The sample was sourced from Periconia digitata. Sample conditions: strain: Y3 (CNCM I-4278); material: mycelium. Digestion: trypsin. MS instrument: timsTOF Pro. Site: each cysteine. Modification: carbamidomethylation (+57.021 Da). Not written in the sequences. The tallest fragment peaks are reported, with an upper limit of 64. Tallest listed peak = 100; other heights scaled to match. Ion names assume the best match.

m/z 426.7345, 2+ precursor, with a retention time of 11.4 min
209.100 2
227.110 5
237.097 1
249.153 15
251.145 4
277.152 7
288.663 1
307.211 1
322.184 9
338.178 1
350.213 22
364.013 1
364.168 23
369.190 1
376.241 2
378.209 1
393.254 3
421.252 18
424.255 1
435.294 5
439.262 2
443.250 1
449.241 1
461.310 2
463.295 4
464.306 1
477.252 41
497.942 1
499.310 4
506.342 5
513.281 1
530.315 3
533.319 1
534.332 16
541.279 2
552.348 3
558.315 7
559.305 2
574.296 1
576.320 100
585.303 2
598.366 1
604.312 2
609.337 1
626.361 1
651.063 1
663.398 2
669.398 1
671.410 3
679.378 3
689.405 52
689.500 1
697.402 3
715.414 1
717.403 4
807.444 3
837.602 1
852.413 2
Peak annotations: {"227.110": "y2 +AH", "364.168": "y3 +H", "477.252": "y4 +I", "576.320": "y5 +V", "288.663": "y5++", "689.405": "y6 +L", "277.152": "b2 +YL", "626.361": "b5 +VIH", "697.402": "b6 +A", "209.100": "y2-H2O", "679.378": "b6-H2O", "598.366": "a5", "669.398": "a6", "322.184": "IHA internal", "350.213": "VIH internal", "421.252": "VIHA internal", "463.295": "LVIH internal"}
Best hit: YLVIHAH [confident]
PTMs: none
Error: -12.8 ppm
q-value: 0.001
Protein match: RNA binding protein (PDIGIT_LOCUS2587, A0A9W4U8F2)
Position in protein: 13-19
Termini: one end was not made by the enzyme
Order taken from the database: none